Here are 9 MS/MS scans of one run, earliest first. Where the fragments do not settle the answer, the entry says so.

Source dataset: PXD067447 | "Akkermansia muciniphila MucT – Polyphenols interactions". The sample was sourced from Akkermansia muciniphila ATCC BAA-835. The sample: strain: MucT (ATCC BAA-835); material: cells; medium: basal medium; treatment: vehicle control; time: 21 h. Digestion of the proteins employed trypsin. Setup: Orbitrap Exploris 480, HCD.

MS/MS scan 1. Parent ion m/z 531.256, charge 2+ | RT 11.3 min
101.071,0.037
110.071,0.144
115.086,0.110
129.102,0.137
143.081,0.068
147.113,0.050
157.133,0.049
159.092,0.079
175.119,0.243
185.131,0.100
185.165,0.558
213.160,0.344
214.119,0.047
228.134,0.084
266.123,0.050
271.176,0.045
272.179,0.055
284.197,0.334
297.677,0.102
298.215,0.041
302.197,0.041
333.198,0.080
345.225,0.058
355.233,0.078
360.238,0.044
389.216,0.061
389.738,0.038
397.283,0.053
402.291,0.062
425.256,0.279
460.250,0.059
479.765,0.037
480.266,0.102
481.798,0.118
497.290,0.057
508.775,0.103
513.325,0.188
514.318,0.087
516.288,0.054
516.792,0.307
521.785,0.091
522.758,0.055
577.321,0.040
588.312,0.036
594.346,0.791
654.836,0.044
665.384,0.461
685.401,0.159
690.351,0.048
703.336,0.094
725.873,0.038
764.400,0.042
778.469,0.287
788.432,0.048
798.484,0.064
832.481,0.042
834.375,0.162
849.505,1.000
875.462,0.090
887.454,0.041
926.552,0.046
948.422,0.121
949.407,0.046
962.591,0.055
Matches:
1. INMDQAAGNK: 90%
Modified residues: none | Elemental formula: C42H72N14O16S | Order not shown by the fragments: A7-N9
Marked peaks:
- 147.11: y1
- 389.22: y4
- 460.25: y5
- 588.31: y6
- 703.34: y7
- 834.38: y8
- 948.42: y9
- 228.13: b2
- 129.10: y1-H2O
- 101.07: immonium Q

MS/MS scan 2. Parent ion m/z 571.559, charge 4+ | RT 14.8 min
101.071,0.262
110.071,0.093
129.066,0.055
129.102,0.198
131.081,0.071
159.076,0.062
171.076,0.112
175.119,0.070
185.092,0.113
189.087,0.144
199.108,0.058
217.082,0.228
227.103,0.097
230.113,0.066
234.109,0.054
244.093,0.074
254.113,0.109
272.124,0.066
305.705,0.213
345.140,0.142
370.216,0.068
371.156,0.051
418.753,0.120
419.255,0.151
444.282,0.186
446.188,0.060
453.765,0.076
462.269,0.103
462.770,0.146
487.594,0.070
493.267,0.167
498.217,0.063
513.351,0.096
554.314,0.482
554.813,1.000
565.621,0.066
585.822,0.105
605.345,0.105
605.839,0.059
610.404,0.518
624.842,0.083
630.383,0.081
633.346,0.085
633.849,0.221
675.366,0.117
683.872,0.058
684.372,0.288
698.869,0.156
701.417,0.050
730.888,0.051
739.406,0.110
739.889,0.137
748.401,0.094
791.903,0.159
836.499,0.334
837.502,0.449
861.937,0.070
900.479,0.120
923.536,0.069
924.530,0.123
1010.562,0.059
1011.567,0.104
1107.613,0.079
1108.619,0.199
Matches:
1. FVRKPREQEPEADASVPSIK: 90%
Modified residues: none | Elemental formula: C100H163N29O32 | Order not shown by the fragments: F1-E9, P10-E11, A12-D13, S15-V16, P17-K20
Marked peaks:
- 444.28: y4
- 630.38: y6
- 701.42: y7
- 585.82: b9(2+)
- 698.87: b11(2+)
- 791.90: b13(2+)
- 129.10: y1-H2O
- 861.94: b15-H2O(2+)
- 101.07: immonium Q
Likely interfering peptide: TDQTGTPSSPEPPKLR/3 at m/z 570.96, with y1 175.12, b2 217.08, b3 345.14, b4 446.19, y4 513.35, y5 610.40, y7 836.50, y8 923.54, y9 1010.56, y10 1107.61

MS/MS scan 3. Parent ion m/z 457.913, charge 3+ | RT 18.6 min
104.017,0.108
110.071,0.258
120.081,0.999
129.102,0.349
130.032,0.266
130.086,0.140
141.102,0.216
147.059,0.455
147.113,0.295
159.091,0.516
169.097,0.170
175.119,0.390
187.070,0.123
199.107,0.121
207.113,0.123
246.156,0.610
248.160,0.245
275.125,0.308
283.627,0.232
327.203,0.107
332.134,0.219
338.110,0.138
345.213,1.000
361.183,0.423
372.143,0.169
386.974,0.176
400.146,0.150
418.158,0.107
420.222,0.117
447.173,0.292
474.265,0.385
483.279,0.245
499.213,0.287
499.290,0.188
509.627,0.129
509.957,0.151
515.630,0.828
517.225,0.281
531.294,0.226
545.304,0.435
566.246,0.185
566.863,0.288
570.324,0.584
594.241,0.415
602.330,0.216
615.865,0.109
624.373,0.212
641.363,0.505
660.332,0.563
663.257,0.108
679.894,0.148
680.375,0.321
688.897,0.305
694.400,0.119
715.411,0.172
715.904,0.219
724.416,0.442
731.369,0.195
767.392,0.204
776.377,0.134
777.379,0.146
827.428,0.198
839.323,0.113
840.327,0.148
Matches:
1. KAEVAAAADALDAR: 99%
Modified residues: none | Elemental formula: C57H98N18O21 | Order not shown by the fragments: K1-A5
Marked peaks:
- 175.12: y1
- 246.16: y2
- 361.18: y3
- 474.27: y4
- 545.30: y5
- 660.33: y6
- 731.37: y7
- 499.29: b5
- 570.32: b6
- 641.36: b7
- 827.43: b9

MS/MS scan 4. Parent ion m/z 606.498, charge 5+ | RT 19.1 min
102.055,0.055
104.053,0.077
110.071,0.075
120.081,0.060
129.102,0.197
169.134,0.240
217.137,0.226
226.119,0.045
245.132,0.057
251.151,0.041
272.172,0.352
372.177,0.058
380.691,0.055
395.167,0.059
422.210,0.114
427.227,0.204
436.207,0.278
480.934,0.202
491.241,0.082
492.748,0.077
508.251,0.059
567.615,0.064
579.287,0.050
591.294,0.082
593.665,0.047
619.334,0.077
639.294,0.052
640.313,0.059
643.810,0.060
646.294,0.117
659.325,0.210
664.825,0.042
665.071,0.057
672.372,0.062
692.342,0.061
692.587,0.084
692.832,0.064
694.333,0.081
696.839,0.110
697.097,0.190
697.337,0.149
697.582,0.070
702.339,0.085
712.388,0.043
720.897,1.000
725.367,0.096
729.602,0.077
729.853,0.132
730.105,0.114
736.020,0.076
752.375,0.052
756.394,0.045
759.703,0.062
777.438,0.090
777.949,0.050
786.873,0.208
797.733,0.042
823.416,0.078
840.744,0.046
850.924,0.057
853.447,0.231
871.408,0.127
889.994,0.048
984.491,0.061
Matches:
1. LMAGHELATEGFAKGQTGSSAMPHKMNAR: 99%
Modified residues: none | Elemental formula: C127H206N40O40S3 | Order not shown by the fragments: L1-M2, A3-E6, G15-Q16, G18-A21, M26-R29
Marked peaks:
- 491.24: y4
- 619.33: y5
- 756.39: y6
- 853.45: y7
- 427.23: y7(2+)
- 984.49: y8
- 492.75: y8(2+)
- 643.81: y12(2+)
- 694.33: y13(2+)
- 786.87: y15(2+)
- 850.92: y16(2+)
- 567.62: y16(3+)
- 591.29: y17(3+)
- 640.31: y18(3+)
- 659.33: y19(3+)
- 702.34: y20(3+)
- 736.02: y21(3+)
- 759.70: y22(3+)
- 245.13: b2
- 639.29: b6
- 752.38: b7
- 823.42: b8
- 664.83: b13(2+)
- 217.14: a2
- 395.17: AGHE internal
- 102.06: immonium E
- 104.05: immonium M
- 110.07: immonium H
- 120.08: immonium F

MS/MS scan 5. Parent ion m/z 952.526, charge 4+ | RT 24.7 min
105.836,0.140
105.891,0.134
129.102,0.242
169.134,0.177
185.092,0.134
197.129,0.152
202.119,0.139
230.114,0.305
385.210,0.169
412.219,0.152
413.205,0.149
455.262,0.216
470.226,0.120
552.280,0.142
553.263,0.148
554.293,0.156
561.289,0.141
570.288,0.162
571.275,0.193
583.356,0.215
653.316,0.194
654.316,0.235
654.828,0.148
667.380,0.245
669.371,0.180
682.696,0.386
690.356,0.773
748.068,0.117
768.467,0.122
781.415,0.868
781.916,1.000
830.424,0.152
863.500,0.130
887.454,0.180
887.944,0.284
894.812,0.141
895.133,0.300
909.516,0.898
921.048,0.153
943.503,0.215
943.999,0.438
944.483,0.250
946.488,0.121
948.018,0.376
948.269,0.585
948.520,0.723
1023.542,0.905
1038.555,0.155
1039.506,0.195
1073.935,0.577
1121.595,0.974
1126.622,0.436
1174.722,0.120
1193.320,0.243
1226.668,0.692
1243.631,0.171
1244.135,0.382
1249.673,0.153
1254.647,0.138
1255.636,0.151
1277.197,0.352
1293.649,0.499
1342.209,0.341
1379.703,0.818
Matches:
1. QTSIGTPVTIQKTPLPVPEAQKIPPAQQQESGGRKP: 60%
Marked peaks:
- 1379.70: y13
- 690.36: y13(2+)
- 1023.54: y19(2+)
- 682.70: y19(3+)
- 1121.60: y21(2+)
- 748.07: y21(3+)
- 1226.67: y23(2+)
- 1277.20: y24(2+)
- 1073.94: y30(3+)
- 1193.32: y34(3+)
- 230.11: b2
- 1126.62: b11
- 412.22: b4-H2O
- 413.21: b4-NH3
- 470.23: b5-NH3
- 570.29: b6-H2O
- 571.28: b6-NH3
- 669.37: b13-H2O(2+)
- 202.12: a2
- 948.02: precursor-H2O(4+)
- 948.27: precursor-NH3(4+)
- 169.13: PV-CO internal
- 197.13: PV internal
- 455.26: QKTP internal
- 554.29: PEAQK internal
- 667.38: PEAQKI internal
- 948.52: precursor-NH3(4+) iso1

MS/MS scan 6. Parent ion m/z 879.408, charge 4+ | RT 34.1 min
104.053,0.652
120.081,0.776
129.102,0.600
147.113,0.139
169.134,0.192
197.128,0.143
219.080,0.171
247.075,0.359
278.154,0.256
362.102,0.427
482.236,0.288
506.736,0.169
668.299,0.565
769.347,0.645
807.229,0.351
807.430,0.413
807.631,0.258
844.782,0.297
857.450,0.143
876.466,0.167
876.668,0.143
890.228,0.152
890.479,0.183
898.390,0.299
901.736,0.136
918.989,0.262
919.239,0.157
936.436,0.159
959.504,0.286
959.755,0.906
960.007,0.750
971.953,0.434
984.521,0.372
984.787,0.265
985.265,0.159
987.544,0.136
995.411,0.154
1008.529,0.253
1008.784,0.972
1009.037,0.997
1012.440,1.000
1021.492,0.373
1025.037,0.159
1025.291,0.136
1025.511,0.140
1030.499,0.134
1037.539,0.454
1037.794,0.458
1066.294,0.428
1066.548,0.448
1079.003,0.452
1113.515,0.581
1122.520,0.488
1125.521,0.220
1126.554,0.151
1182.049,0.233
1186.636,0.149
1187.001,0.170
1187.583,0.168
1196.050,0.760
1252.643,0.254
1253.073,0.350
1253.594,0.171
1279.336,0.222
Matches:
1. IGRPDASNAEVEEAGRMSAVDSFINETGEGYSR: 60%
Marked peaks:
- 482.24: y4
- 668.30: y6
- 769.35: y7
- 898.39: y8
- 1012.44: y9
- 1125.52: y10
- 995.41: y9-NH3
- 1113.52: b22-NH3(2+)
- 104.05: immonium M
- 120.08: immonium F

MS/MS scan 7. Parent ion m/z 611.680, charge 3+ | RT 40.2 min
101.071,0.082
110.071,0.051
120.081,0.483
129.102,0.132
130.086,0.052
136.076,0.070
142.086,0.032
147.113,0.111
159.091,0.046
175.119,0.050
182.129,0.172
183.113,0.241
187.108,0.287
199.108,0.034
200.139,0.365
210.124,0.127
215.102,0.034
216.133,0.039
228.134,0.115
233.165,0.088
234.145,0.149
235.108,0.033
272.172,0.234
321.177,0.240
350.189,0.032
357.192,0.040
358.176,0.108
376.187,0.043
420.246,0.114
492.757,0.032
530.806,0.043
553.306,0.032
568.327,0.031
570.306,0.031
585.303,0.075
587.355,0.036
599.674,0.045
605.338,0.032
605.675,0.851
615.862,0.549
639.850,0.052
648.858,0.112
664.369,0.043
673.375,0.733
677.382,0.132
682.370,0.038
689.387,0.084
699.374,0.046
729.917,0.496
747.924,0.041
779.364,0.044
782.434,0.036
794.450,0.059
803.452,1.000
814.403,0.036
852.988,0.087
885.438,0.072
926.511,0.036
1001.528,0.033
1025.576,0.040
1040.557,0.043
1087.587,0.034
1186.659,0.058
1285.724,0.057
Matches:
1. QVFLDGLRQVASVVSSK: 99%
Modified residues: none | Elemental formula: C81H137N23O25 | Order not shown by the fragments: R8-V10, A11-V13
Marked peaks:
- 147.11: y1
- 234.15: y2
- 321.18: y3
- 420.25: y4
- 677.38: y7
- 530.81: y10(2+)
- 587.36: y11(2+)
- 615.86: y12(2+)
- 673.38: y13(2+)
- 729.92: y14(2+)
- 803.45: y15(2+)
- 852.99: y16(2+)
- 228.13: b2
- 129.10: y1-H2O
- 130.09: y1-NH3
- 216.13: y2-H2O
- 664.37: y13-H2O(2+)
- 794.45: y15-H2O(2+)
- 210.12: b2-H2O
- 357.19: b3-H2O
- 358.18: b3-NH3
- 585.30: b5-H2O
- 1040.56: b9-NH3
- 605.34: b11-H2O(2+)
- 648.86: b12-H2O(2+)
- 747.92: b14-H2O(2+)
- 101.07: a1
- 200.14: a2
- 605.68: precursor-H2O(3+)
- 187.11: SV internal
- 376.19: FLD internal
- 120.08: immonium F

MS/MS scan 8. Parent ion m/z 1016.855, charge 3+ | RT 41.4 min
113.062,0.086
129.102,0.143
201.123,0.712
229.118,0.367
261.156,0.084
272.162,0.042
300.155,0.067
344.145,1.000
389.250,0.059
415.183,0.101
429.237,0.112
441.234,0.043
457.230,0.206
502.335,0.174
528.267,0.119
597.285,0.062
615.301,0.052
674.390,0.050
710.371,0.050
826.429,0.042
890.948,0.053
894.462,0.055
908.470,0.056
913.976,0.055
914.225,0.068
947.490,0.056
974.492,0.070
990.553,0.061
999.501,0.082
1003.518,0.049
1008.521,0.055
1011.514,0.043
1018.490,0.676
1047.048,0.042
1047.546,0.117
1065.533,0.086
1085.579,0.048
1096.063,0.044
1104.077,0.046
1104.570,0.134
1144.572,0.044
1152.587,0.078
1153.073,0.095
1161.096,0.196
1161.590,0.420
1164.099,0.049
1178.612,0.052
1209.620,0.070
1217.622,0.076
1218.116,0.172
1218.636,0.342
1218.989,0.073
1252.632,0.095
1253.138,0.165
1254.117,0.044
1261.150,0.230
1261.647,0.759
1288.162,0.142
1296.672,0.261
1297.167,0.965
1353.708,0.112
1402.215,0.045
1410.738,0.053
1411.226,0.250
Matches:
1. DIDIASLNNSLIERGMQLGNGYGDLKNK: 99%
Modified residues: none | Elemental formula: C129H214N38O45S | Order not shown by the fragments: D1-I2, L11-Q17, G21-Y22, G23-D24, N27-K28
Marked peaks:
- 261.16: y2
- 389.25: y3
- 502.34: y4
- 674.39: y6
- 894.46: y8
- 1008.52: y9
- 1065.53: y10
- 1178.61: y11
- 1003.52: y18(2+)
- 1047.05: y19(2+)
- 1104.08: y20(2+)
- 1161.10: y21(2+)
- 1217.62: y22(2+)
- 1261.15: y23(2+)
- 1296.67: y24(2+)
- 1410.74: y26(2+)
- 229.12: b2
- 344.15: b3
- 457.23: b4
- 528.27: b5
- 615.30: b6
- 129.10: y1-H2O
- 1161.59: y11-NH3
- 1152.59: y21-NH3(2+)
- 1288.16: y24-NH3(2+)
- 1402.22: y26-NH3(2+)
- 597.29: b6-H2O
- 710.37: b7-H2O
- 1252.63: b12-NH3
- 201.12: a2
- 429.24: a4
- 272.16: IAS internal
- 300.16: DIA internal
- 1218.12: y22(2+) iso1

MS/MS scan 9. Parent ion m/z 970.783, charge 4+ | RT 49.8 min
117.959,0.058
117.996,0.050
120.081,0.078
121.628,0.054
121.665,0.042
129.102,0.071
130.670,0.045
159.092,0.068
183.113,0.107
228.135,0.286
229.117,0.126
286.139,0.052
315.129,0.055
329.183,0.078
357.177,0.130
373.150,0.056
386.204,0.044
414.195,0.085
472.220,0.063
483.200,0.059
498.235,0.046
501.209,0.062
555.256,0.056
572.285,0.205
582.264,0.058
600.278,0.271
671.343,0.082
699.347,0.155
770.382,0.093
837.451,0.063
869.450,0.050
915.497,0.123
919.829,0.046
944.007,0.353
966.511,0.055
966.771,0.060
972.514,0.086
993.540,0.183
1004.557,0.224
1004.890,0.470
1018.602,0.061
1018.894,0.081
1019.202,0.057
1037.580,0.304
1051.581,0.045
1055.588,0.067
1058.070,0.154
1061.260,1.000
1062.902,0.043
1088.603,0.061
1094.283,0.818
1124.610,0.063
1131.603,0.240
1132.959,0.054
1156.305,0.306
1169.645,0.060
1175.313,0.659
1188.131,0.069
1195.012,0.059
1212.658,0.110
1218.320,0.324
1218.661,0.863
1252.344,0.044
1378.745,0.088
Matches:
1. GAVEGWVAVVRPGNILFEVGGVTESQAREALRLASNK: 90%
Modified residues: none | Elemental formula: C171H279N51O52 | Order not shown by the fragments: G1-V3, V10-R11, P12-I15, G21-V22, T23-K37
Marked peaks:
- 837.45: y15(2+)
- 915.50: y17(2+)
- 944.01: y18(2+)
- 993.54: y19(2+)
- 1058.07: y20(2+)
- 1131.60: y21(2+)
- 1188.13: y22(2+)
- 1378.75: y26(2+)
- 1004.56: y28(3+)
- 1037.58: y29(3+)
- 1061.26: y30(3+)
- 1094.28: y31(3+)
- 1156.31: y32(3+)
- 1175.31: y33(3+)
- 1218.32: y34(3+)
- 228.14: b3
- 357.18: b4
- 414.20: b5
- 600.28: b6
- 699.35: b7
- 770.38: b8
- 869.45: b9
- 1124.61: b11
- 129.10: y1-H2O
- 582.26: b6-H2O
- 329.18: a4
- 386.20: a5
- 572.29: a6
- 966.51: precursor-NH3(4+)
- 229.12: VE internal
- 286.14: VEG internal
- 373.15: EGW internal
- 472.22: VEGW internal
- 120.08: immonium F
- 159.09: immonium W
- 1004.89: y28(3+) iso1
- 1218.66: y34(3+) iso1